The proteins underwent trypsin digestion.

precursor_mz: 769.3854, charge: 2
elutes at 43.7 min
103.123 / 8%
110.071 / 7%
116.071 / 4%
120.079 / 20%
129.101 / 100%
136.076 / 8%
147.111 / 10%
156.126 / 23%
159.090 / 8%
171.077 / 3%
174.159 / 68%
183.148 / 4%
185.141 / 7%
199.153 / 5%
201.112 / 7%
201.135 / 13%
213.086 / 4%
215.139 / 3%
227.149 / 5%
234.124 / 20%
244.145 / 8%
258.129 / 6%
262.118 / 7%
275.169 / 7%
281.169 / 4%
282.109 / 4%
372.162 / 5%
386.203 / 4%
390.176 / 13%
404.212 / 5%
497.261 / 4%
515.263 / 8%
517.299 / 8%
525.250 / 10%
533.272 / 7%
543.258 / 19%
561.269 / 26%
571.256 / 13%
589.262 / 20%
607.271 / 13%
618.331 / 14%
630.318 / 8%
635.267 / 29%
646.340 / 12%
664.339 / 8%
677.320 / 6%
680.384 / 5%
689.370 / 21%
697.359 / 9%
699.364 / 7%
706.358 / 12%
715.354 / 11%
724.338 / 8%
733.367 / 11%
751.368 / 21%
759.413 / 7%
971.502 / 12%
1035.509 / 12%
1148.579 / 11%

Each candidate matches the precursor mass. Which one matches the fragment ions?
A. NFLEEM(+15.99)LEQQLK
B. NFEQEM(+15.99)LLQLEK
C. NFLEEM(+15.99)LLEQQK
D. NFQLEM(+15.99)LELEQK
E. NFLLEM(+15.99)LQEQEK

D
How many b and y ions match? 2 for A, 3 for B, 3 for C, 10 for D and 3 for E.

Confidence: confident
Interpreted peaks: y1-H2O (129.10) | imm(F) (120.08) | a2 (234.12) | b3 (390.18) | y5 (646.34) | y8 (1035.51) | y8-CH4SO (971.50) | y9 (1148.58) | y1 (147.11) | y4 (517.30) | y10-NH3++ (630.32) | b2 (262.12) | y2 (275.17) | y6 (759.41) | y3 (404.21) | b3-H2O (372.16) | y3-H2O (386.20)